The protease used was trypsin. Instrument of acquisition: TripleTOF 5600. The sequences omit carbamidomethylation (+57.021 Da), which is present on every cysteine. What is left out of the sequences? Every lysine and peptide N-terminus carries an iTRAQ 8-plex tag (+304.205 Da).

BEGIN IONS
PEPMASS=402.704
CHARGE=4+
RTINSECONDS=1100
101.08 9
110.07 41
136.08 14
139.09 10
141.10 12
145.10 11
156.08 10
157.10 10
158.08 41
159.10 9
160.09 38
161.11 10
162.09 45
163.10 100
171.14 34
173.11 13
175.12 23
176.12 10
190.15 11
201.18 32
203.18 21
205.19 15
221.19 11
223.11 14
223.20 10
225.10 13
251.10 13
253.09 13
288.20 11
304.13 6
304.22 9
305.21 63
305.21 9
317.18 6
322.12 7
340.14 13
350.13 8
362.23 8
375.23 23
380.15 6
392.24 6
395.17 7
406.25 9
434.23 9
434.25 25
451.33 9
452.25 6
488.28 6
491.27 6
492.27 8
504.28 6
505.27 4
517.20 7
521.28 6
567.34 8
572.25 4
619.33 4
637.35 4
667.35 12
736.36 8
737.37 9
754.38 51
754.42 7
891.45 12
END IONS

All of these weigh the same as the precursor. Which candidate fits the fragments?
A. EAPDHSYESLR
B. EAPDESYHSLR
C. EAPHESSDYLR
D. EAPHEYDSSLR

A. Matches among the b and y ions: 8 for A, 5 for B, 3 for C and 4 for D.

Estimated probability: 99%
Ion assignments:
754.38 y6
110.07 immonium H
434.25 b1
175.12 y1
375.23 y3
891.45 y7
667.35 y5
288.20 y2
305.21 tag ion
406.25 a1
736.36 y6-H2O
517.20 int. HSYE
504.28 y4